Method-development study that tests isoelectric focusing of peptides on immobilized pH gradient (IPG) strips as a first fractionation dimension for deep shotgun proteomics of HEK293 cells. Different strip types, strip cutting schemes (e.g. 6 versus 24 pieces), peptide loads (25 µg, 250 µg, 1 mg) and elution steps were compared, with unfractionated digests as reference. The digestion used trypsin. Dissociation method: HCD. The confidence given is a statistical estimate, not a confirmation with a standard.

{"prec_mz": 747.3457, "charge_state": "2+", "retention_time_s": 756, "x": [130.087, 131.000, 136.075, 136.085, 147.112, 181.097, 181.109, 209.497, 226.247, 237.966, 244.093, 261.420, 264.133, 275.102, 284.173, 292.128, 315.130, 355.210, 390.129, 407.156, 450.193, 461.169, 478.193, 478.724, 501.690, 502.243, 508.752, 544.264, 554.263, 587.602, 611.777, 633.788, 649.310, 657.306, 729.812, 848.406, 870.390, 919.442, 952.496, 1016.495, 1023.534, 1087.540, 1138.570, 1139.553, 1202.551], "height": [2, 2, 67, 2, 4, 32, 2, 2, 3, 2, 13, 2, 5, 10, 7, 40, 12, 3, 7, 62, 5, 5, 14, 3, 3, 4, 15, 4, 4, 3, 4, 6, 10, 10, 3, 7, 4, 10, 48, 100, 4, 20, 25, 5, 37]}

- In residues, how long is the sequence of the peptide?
  13 residues in total.

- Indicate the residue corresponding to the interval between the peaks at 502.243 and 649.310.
  Measured gap 147.067 versus residue mass 147.068: a match to phenylalanine (F).

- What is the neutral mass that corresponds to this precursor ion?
  (m/z − 1.00728) × 2 = 1492.677 Da.

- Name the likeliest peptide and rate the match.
  YQDAPAAQFM(+15.99)AHK
Confidence in the match: confident, 99%

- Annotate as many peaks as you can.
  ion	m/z
y1-NH3	130.087
imm(Y)	136.075
y1	147.112
int(QD)	244.093
a2	264.133
b2-NH3	275.102
y2	284.173
b2	292.128
int(QDA)	315.130
y3	355.210
b3-NH3	390.129
b3	407.156
a4	450.193
b4-NH3	461.169
b4	478.193
y4	502.243
y9 2+	508.752
y10 2+	544.264
y5	649.310
y7	848.406
y8	919.442
y9-CH4SO	952.496
y9	1016.495
y10-CH4SO	1023.534
y10	1087.540
y11	1202.551